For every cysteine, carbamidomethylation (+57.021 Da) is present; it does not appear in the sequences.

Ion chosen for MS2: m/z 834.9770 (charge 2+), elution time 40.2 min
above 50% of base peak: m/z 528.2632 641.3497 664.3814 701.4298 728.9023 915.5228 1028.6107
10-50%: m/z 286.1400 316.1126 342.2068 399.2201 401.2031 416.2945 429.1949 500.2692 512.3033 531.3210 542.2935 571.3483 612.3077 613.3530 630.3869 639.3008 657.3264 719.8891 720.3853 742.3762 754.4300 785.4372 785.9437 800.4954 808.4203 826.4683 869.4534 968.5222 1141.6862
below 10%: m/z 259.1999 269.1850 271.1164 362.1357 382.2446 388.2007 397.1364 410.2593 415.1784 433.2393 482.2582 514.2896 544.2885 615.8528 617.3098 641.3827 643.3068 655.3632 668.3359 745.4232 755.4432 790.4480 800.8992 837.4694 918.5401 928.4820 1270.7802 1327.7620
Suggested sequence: VLEGEIIDVAVDLRK [firm]
Mods: none
Elemental formula: C74H129N19O24
Theoretical neutral mass: 1667.9458 Da
Precursor mass error: -3.8 ppm
Explained intensity: 76%
Bonds covered: 12 of 14
Precursor neutral mass: 1667.939 Da
Stretches of unproven order: L13-K15
Peaks accounted for:
416.2945	y3
531.3210	y4
630.3869	y5
701.4298	y6
800.4954	y7
915.5228	y8
1028.6107	y9
1141.6862	y10
571.3483	y10 2+
1327.7620	y12
664.3814	y12 2+
728.9023	y13 2+
785.4372	y14 2+
342.2068	b3
399.2201	b4
528.2632	b5
641.3497	b6
754.4300	b7
869.4534	b8
968.5222	b9
514.2896	y4-NH3
613.3530	y5-NH3
655.3632	y12-H2O 2+
719.8891	y13-H2O 2+
720.3853	y13-NH3 2+
500.2692	a5
826.4683	parent-NH3 2+
286.1400	int DVA
316.1126	int EGE
429.1949	int LEGE
785.9437	y14 2+ 13C

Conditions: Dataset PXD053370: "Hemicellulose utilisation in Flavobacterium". The analysed material came from Flavobacterium sp. F52. Conditions of this sample: material: whole cells; medium: minimal A medium with glucose. Digested with trypsin. Mass spectrometer used: Orbitrap Fusion.